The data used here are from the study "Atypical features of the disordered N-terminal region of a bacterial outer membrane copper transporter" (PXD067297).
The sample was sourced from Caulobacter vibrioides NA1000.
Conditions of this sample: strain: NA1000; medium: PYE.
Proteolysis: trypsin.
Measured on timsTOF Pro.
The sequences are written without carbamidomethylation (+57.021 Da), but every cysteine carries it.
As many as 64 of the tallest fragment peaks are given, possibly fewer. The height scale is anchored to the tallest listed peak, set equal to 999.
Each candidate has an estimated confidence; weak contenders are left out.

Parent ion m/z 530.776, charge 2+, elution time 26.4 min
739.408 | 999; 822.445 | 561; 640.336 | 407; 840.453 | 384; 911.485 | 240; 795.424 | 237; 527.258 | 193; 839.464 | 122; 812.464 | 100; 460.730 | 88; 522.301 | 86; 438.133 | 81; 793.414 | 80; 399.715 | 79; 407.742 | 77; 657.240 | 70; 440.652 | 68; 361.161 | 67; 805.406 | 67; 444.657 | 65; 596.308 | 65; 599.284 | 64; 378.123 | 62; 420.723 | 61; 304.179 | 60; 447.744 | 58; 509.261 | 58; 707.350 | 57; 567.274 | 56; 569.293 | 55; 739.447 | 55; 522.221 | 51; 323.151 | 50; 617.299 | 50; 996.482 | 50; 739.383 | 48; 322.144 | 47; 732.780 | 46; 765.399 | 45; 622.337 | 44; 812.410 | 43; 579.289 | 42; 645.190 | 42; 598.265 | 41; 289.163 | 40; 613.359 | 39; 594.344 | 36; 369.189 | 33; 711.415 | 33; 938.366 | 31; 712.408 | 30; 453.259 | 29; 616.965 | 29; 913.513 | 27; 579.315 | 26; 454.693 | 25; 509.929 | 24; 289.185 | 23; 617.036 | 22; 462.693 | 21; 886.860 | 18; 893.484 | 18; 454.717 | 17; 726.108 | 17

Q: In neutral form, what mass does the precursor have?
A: The expression (m/z − 1.00728) × 2 evaluates to 1059.537 Da.

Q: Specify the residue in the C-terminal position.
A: Methionine [M].

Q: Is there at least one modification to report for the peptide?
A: No, there is none to report.

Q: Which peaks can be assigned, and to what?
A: 322.144 [y3], 369.189 [b3], 527.258 [b5], 640.336 [b6], 739.408 [b7], 840.453 [b8], 911.485 [b9], 622.337 [b6-H2O], 822.445 [b8-H2O], 893.484 [b9-H2O], 447.744 [b9-NH3++], 711.415 [a7], 812.464 [a8]

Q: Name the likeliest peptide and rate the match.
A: {"RPDGTLVTAM": "near certain, 99%"}

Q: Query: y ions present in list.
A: y3.

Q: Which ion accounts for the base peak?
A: You are looking at b7 at m/z 739.408, which corresponds to the first 7 residues (RPDGTLV), charge 1+.